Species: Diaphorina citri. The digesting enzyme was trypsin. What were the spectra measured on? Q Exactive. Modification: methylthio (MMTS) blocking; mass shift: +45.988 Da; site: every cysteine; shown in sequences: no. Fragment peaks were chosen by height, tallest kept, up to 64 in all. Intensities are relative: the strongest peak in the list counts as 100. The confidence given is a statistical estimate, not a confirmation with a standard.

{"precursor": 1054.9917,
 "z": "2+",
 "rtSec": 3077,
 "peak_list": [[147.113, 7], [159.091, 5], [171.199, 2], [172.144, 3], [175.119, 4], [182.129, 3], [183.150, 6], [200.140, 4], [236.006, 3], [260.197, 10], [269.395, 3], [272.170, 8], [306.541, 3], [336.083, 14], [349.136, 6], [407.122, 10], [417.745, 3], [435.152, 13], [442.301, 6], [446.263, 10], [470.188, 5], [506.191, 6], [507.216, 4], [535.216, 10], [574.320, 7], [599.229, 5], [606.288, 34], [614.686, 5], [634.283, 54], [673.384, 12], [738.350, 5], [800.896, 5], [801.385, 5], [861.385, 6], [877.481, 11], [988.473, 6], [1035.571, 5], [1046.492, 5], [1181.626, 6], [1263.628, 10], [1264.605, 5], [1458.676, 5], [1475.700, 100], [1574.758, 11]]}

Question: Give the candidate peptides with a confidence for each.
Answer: KACWVPDEQEGFVQGEIK - confident, 99%

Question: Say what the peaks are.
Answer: {"y1": 147.113, "y2": 260.197, "y4": 446.263, "y5": 574.320, "y6": 673.384, "y8": 877.481, "y11": 1263.628, "y13": 1475.700, "y13(2+)": 738.350, "y14": 1574.758, "b2": 200.140, "b3": 349.136, "b4": 535.216, "b5": 634.283, "y13-17": 1458.676, "b2-18": 182.129, "a2": 172.144, "a4": 507.216, "a5": 606.288, "precursor-17(2+)": 1046.492, "int. CW": 336.083, "int. ACW": 407.122, "int. CWV": 435.152, "int. PDEQ": 470.188, "int. ACWV": 506.191, "int. PDEQE": 599.229, "imm W": 159.091}

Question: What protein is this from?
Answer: Myosin heavy chain, muscle-like isoform X2 (LOC103524328, A0A3Q0JLG5), residues 37 to 54.

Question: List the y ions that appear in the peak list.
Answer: y1, y2, y4, y5, y6, y8, y11, y13 and y14.

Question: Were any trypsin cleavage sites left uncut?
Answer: 1 (after K1).

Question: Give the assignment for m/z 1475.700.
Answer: m/z 1475.700: y13, the last 13 residues (PDEQEGFVQGEIK), charge 1+.